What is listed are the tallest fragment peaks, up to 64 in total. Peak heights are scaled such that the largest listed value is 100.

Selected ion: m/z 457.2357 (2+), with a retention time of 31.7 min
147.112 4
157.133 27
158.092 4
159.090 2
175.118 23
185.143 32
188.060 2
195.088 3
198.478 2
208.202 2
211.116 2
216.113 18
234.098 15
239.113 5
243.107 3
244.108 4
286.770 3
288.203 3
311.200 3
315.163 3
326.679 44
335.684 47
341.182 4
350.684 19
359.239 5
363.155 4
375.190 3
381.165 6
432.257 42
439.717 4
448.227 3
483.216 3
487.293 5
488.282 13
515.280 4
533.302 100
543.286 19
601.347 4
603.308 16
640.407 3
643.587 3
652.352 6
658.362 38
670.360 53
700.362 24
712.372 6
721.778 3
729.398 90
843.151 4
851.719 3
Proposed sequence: GWHTGSLR (firm)
Mods: none | Calculated mass: 912.4566 Da | Error: +0.3 ppm | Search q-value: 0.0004 | Observed mass: 912.457 Da | Stretches of unproven order: G1-W2, G5-S6
Fragment assignments:
| m/z | ion |
|---|---|
| 533.302 | y5 |
| 670.360 | y6 |
| 335.684 | y6++ |
| 326.679 | y6-H2O++ |
| 432.257 | y4 |
| 175.118 | y1 |
| 216.113 | a2 |
| 652.352 | y6-H2O |
| 381.165 | b3 |
| 239.113 | int(HT) |
| 244.108 | b2 |
| 363.155 | b3-H2O |
| 158.092 | y1-NH3 |
| 288.203 | y2 |
| 448.227 | parent-H2O++ |
| 159.090 | imm. W |
| 211.116 | int(HT-CO) |

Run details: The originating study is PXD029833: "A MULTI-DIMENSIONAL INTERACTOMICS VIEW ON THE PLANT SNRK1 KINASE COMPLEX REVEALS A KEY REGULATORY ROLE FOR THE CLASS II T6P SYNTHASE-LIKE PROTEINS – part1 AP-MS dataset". Sample from Arabidopsis thaliana. The study maps the protein interaction landscape of the plant SnRK1 kinase complex in Arabidopsis. This part holds affinity purification–mass spectrometry runs of GSrhino-tagged SnRK1 subunits and interactors, expressed in cell cultures or seedlings, with some experiments using DSP cross-linking or digitonin. The protease here was trypsin.